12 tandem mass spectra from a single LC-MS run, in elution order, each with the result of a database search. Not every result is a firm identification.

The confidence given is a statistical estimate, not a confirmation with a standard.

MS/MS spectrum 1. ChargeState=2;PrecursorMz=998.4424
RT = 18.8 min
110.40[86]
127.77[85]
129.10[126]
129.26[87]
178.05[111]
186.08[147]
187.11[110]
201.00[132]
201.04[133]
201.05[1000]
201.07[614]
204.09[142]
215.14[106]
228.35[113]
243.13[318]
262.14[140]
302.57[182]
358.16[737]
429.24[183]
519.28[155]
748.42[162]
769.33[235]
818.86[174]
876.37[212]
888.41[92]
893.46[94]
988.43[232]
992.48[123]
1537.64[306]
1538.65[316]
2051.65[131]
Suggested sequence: IEDVGEDEDEDTKKEDK selected as M+2 (confidence 90%)
Share of listed intensity explained: 49%
Fragment assignments: 129.10 = y1-H2O+, 215.14 = a2+, 243.13 = b2+, 262.14 = y2+, 358.16 = b3+, 519.28 = y4+, 748.42 = y6+, 769.33 = y13++, 818.86 = y14++, 876.37 = y15++, 988.43 = prec-H2O++, 992.48 = y8+, 1537.64 = y13+, 1538.65 = y13+ M+1

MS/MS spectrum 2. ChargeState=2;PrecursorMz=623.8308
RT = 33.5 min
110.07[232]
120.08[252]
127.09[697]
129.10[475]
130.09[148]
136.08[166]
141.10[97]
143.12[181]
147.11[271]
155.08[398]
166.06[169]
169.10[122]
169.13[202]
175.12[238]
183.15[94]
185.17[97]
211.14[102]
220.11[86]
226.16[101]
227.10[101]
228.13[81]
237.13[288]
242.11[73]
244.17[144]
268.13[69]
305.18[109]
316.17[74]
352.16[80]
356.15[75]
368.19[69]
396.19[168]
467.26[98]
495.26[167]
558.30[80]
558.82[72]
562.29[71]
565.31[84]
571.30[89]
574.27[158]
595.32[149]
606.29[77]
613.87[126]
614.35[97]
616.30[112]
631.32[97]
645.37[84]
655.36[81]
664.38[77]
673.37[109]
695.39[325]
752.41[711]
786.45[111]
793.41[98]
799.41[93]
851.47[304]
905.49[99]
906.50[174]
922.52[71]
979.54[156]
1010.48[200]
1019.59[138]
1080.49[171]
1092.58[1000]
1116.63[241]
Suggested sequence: GPP[Oxidation]GAVGPP[Oxidation]GPVGR (confidence 60%); else GPP[Oxidation]GAVGP[Oxidation]PGPVGR (confidence 10%)
The site of the modification is ambiguous.
Fragment assignments (top candidate): 127.09 = a2+, 155.08 = b2+, 175.12 = y1+, 228.13 = internal GAV, 242.11 = internal P[Oxidation]GA, 268.13 = b3+, 368.19 = y8-NH3++, 396.19 = b5+, 467.26 = a6+, 495.26 = b6+, 595.32 = y13++, 631.32 = b8-H2O+, 695.39 = y7+, 752.41 = y8+, 851.47 = y9+, 905.49 = y10-NH3+, 922.52 = y10+, 979.54 = y11+, 1092.58 = y12+

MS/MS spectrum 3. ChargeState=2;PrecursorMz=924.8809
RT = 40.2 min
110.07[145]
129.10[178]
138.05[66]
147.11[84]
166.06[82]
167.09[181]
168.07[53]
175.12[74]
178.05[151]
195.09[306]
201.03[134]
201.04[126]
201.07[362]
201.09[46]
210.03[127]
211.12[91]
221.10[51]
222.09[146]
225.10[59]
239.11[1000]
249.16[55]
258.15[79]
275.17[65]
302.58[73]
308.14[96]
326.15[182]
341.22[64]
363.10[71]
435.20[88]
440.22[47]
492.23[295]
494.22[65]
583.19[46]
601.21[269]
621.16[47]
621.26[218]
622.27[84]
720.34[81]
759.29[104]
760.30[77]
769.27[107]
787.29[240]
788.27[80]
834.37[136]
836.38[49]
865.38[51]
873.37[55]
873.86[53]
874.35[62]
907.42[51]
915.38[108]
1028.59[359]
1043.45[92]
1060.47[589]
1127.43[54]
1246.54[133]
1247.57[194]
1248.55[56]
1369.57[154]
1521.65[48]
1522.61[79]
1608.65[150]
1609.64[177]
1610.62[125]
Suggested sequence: THSC[Carbamidomethyl]DWPENVEGC[Carbamidomethyl]QK selected as M+2 (confidence 99%)
Share of listed intensity explained: 54%
Fragment assignments: 110.07 = H immonium, 129.10 = y1-H2O+, 147.11 = y1+, 211.12 = a2+, 221.10 = b2-H2O+, 225.10 = internal HS, 239.11 = b2+, 258.15 = y2-NH3+, 275.17 = y2+, 308.14 = b3-H2O+, 326.15 = b3+, 363.10 = internal SC[Carbamidomethyl]D, 435.20 = y3+, 492.23 = y4+, 583.19 = b5-H2O+, 601.21 = b5+, 621.26 = y5+, 720.34 = y6+, 759.29 = a6+, 769.27 = b6-H2O+, 787.29 = b6+, 834.37 = y7+, 1043.45 = y9-NH3+, 1060.47 = y9+, 1127.43 = b9+, 1608.65 = y13+, 1609.64 = y13+ M+1

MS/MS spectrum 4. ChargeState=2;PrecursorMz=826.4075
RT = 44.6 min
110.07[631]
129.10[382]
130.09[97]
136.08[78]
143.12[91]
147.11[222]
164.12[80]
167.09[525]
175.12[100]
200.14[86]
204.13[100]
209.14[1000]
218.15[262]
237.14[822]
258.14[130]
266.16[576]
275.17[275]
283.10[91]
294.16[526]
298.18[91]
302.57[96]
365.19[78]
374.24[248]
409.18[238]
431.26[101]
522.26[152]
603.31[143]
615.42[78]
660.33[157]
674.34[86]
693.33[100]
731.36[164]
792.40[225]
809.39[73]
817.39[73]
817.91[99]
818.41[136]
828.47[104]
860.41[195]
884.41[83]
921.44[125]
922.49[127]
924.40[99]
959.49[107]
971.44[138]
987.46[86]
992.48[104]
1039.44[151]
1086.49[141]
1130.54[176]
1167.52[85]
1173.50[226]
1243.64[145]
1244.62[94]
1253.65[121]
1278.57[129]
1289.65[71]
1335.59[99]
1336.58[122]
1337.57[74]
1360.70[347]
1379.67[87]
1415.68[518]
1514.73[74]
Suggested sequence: HVGDLGNVEAGGD[Carbamidomethyl]GVAK (confidence 70%)
Fragment assignments: 110.07 = H immonium, 129.10 = y1-H2O+, 130.09 = y1-NH3+, 147.11 = y1+, 200.14 = y2-H2O+, 209.14 = a2+, 218.15 = y2+, 237.14 = b2+, 266.16 = a3+, 294.16 = b3+, 374.24 = y4+, 409.18 = b4+, 522.26 = b5+, 603.31 = y6+, 660.33 = y7+, 693.33 = b7+, 731.36 = y8+, 792.40 = b8+, 860.41 = y9+, 921.44 = b9+, 959.49 = y10+, 992.48 = b10+, 1130.54 = y12+, 1243.64 = y13+, 1278.57 = b13+, 1335.59 = b14+, 1336.58 = b14+ M+1, 1415.68 = y15+, 1514.73 = y16+

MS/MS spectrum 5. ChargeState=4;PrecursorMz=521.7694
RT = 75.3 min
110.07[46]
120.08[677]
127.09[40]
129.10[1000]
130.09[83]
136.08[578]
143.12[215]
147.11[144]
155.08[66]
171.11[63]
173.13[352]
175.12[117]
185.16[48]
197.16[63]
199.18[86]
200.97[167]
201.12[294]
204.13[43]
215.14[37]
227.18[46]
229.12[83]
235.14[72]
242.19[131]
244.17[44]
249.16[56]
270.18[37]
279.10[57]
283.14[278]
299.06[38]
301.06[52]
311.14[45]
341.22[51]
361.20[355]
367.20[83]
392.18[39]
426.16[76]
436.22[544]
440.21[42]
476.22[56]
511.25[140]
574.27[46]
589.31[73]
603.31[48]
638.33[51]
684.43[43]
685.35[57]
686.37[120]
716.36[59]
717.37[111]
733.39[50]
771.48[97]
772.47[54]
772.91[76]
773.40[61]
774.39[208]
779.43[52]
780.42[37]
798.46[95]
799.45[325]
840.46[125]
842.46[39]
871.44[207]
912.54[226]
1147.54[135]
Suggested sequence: FYDILGVKPGC[Carbamidomethyl]SQDDLKK selected as M+1 (confidence 90%)
Share of listed intensity explained: 38%
Fragment assignments: 120.08 = F immonium, 129.10 = y1-H2O+, 130.09 = y1-NH3+, 136.08 = Y immonium, 147.11 = y1+, 270.18 = internal LGV, 283.14 = a2+, 311.14 = b2+, 392.18 = internal YDI, 426.16 = b3+, 574.27 = y10++, 638.33 = y11++, 716.36 = y13++, 772.91 = y14++, 1147.54 = y10+

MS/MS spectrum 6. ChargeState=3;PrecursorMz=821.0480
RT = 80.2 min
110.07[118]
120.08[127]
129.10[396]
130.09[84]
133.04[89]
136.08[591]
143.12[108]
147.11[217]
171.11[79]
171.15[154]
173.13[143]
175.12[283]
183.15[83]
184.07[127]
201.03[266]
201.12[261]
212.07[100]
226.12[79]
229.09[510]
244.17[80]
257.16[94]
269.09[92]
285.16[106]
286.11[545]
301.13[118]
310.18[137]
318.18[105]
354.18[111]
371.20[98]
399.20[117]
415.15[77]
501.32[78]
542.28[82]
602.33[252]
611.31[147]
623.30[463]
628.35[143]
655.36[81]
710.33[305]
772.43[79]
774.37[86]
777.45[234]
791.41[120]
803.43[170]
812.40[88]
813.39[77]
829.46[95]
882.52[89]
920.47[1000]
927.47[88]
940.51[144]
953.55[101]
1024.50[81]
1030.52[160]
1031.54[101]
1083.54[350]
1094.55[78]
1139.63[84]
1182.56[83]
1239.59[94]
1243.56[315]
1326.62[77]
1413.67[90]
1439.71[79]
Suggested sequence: GGGIGGSGGFGSSGSGSYGGSGGLGGGLGGGK selected as M+2 (confidence 90%)
Share of listed intensity explained: 23%
Fragment assignments: 120.08 = F immonium, 129.10 = y1-H2O+, 130.09 = y1-NH3+, 136.08 = Y immonium, 147.11 = y1+, 257.16 = a4+, 285.16 = b4+, 318.18 = y4+, 371.20 = a6+, 399.20 = b6+, 602.33 = y8+, 772.43 = y10+, 829.46 = y11+, 1030.52 = y14+

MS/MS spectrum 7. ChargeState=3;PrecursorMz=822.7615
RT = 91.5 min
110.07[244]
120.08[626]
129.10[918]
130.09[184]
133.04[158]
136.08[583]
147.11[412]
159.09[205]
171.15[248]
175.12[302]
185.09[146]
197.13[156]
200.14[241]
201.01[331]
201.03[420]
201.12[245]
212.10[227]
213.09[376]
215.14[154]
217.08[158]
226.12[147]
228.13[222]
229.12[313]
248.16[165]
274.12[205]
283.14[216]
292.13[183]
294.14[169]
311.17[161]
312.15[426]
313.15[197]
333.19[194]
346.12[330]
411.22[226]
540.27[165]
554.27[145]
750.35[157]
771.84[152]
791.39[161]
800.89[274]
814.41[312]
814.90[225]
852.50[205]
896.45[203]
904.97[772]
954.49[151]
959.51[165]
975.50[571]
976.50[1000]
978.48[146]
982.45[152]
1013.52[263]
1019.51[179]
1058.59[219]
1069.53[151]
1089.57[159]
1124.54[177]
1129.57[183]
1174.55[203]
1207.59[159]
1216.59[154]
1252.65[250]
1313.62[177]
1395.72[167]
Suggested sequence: ETVVEVPNTTWEDIGGLHNVKK selected as M+1 (confidence 60%)
Fragment assignments: 110.07 = H immonium, 129.10 = y1-H2O+, 130.09 = y1-NH3+, 147.11 = y1+, 159.09 = W immonium, 213.09 = b2-H2O+, 228.13 = internal IGG, 311.17 = internal VPN, 312.15 = b3-H2O+, 411.22 = b4-H2O+, 540.27 = b5-H2O+, 852.50 = y8+, 896.45 = y16-NH3++, 904.97 = y16++, 954.49 = y17++, 1395.72 = y12+

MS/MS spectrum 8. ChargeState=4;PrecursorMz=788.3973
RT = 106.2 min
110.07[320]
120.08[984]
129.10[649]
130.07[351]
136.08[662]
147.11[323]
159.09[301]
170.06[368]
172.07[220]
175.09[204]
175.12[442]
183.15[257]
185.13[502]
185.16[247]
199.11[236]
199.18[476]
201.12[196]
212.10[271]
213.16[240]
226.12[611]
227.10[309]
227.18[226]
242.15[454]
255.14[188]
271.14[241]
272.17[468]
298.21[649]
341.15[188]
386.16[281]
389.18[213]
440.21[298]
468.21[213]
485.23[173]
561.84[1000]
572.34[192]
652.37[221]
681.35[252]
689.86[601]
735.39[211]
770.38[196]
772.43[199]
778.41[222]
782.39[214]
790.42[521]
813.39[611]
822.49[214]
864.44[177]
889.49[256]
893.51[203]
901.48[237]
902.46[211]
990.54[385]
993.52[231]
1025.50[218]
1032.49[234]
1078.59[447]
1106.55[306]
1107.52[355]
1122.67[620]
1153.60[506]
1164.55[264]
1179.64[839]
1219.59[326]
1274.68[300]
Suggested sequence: VGDNVLLPEYGGTKVELEENQEYHLFR selected as M+2 (confidence 85%)
Share of listed intensity explained: 25%
Fragment assignments: 110.07 = H immonium, 120.08 = F immonium, 129.10 = a2+, 136.08 = Y immonium, 175.12 = y1+, 386.16 = b4+, 468.21 = b5-NH3+, 485.23 = b5+, 572.34 = y4+, 735.39 = y5+, 813.39 = y20+++, 864.44 = y6+, 1106.55 = y8+, 1219.59 = y20++

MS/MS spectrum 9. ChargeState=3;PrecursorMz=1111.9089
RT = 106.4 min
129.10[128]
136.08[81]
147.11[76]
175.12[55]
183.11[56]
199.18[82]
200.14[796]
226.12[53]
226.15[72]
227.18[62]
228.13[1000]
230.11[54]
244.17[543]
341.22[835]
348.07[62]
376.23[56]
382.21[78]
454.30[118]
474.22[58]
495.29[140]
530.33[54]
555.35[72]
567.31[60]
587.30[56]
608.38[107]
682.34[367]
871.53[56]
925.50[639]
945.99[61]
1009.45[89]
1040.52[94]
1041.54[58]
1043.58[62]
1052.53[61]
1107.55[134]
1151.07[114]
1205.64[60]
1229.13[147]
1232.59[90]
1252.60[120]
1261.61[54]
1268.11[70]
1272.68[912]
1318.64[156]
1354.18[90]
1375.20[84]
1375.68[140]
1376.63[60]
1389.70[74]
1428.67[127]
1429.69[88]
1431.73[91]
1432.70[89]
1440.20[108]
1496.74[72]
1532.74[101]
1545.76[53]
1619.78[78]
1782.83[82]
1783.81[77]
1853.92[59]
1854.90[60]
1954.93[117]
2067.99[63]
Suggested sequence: NIIITAYSPLGSPDRPWAKPDDPQLLDDPK selected as M+1 (confidence 90%)
Share of listed intensity explained: 59%
Fragment assignments: 129.10 = y1-H2O+, 136.08 = Y immonium, 147.11 = y1+, 199.18 = internal II-CO, 200.14 = a2+, 226.12 = internal PQ, 226.15 = y2-H2O+, 227.18 = internal II, 228.13 = b2+, 244.17 = y2+, 341.22 = b3+, 454.30 = b4+, 474.22 = y4+, 555.35 = b5+, 567.31 = internal PQLLD, 587.30 = y5+, 608.38 = b6-H2O+, 682.34 = y12-NH3++, 925.50 = y8+, 945.99 = y16++, 1040.52 = y9+, 1229.13 = y22++, 1252.60 = y11+, 1354.18 = y24++, 1496.74 = y27++

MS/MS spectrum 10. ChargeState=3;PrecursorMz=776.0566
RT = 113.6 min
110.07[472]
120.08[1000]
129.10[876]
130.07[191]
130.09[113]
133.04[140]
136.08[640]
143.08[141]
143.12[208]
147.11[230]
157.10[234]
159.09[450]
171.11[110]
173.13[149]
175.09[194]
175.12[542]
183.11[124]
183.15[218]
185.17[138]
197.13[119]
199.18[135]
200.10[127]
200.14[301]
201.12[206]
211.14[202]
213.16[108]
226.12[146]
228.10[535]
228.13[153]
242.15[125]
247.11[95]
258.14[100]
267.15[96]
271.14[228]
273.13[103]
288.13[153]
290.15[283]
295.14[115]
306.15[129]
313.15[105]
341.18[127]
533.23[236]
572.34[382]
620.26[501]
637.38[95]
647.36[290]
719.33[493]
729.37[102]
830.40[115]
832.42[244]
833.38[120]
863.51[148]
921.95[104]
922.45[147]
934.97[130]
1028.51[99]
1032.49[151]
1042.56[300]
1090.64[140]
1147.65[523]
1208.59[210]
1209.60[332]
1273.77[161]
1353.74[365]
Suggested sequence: GVNWAC[Carbamidomethyl]FHPTLPLIVSGADDR selected as M+1 (confidence 99%)
Share of listed intensity explained: 47%
Fragment assignments: 110.07 = H immonium, 120.08 = F immonium, 129.10 = a2+, 133.04 = C(cam) immonium, 157.10 = b2+, 159.09 = W immonium, 175.12 = y1+, 183.15 = internal LP-CO, 185.17 = internal IV-CO, 211.14 = internal LP, 213.16 = internal IV, 271.14 = b3+, 290.15 = y2+, 533.23 = y5+, 620.26 = y6+, 719.33 = y7+, 832.42 = y8+, 934.97 = y17++, 1042.56 = y10+, 1353.74 = y13+

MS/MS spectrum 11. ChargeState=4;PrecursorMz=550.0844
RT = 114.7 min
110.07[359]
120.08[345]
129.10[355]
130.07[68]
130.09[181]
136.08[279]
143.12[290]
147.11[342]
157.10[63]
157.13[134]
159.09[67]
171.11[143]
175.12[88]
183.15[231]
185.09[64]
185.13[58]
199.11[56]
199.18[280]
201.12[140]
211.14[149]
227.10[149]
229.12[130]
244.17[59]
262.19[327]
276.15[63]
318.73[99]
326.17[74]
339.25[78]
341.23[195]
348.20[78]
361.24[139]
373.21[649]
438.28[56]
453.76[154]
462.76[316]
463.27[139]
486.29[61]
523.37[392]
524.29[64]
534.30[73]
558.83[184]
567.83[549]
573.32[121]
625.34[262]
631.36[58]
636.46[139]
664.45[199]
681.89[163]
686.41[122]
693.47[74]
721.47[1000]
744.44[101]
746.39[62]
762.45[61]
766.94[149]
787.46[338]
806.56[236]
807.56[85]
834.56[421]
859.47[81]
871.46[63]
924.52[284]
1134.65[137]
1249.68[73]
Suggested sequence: ALRPILGLIDPLHTLSLPEK selected as M+1 (confidence 99%)
Share of listed intensity explained: 75%
Fragment assignments: 110.07 = H immonium, 129.10 = y1-H2O+, 130.09 = y1-NH3+, 143.12 = internal LG-CO, 147.11 = y1+, 157.13 = a2+, 171.11 = internal LG, 183.15 = internal PI-CO, 185.13 = b2+, 199.11 = internal PE-CO, 201.12 = internal LS, 211.14 = internal PI, 227.10 = internal PE, 229.12 = internal ID, 276.15 = y2+, 326.17 = internal IDP, 341.23 = b3+, 348.20 = internal PLH, 361.24 = b7++, 373.21 = y3+, 438.28 = b4+, 453.76 = y8-H2O++, 462.76 = y8++, 486.29 = y4+, 558.83 = y10-H2O++, 567.83 = y10++, 573.32 = y5+, 625.34 = y11++, 636.46 = a6+, 664.45 = b6+, 681.89 = y12++, 686.41 = y6+, 693.47 = a7+, 721.47 = b7+, 766.94 = y14++, 787.46 = y7+, 806.56 = a8+, 834.56 = b8+, 924.52 = y8+, 1134.65 = y10+, 1249.68 = y11+

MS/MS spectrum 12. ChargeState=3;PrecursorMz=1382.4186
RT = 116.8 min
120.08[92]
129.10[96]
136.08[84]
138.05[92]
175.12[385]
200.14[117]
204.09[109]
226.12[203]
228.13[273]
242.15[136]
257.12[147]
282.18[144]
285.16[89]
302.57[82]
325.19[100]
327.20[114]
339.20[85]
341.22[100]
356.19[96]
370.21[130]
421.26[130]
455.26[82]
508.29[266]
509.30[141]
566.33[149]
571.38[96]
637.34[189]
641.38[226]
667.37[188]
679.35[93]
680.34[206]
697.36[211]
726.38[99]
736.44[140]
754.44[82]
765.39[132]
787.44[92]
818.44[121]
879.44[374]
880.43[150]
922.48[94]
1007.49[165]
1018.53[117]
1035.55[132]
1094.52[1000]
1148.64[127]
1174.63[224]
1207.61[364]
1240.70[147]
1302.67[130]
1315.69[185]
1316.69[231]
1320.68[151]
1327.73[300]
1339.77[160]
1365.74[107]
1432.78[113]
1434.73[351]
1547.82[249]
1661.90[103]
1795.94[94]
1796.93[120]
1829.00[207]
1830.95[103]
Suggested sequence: QVVQQNPQLLNAVLQQLGQTNPALLNLISQNQESFVR selected as M+2 (confidence 95%)
Share of listed intensity explained: 70%
Fragment assignments: 120.08 = F immonium, 175.12 = y1+, 200.14 = a2+, 226.12 = internal PQ, 228.13 = b2+, 242.15 = internal QL, 257.12 = internal QQ, 282.18 = internal PAL, 285.16 = internal NAV, 327.20 = b3+, 339.20 = internal PQL, 341.22 = internal LLN, 356.19 = internal VQQ, 370.21 = internal LQQ, 421.26 = y3+, 455.26 = b4+, 508.29 = y4+, 566.33 = internal PQLLN, 637.34 = y5+, 679.35 = b6-H2O+, 680.34 = b6-NH3+, 697.36 = b6+, 765.39 = y6+, 879.44 = y7+, 922.48 = b8+, 1007.49 = y8+, 1018.53 = b9-NH3+, 1035.55 = b9+, 1094.52 = y9+, 1148.64 = b10+, 1207.61 = y10+, 1302.67 = y11-H2O+, 1315.69 = b12-H2O+, 1316.69 = b12-NH3+, 1320.68 = y11+, 1432.78 = b13+, 1434.73 = y12+, 1547.82 = y13+, 1829.00 = y16+

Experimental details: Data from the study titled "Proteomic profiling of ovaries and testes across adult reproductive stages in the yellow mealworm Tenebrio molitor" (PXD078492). Species of origin: Tenebrio molitor. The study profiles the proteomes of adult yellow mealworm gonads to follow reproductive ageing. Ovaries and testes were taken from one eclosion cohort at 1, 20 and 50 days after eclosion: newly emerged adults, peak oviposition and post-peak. Conditions of this sample: material: ovary; time: 1 days post-eclosion. Digested with trypsin. Instrument and fragmentation method: Q Exactive HF, HCD.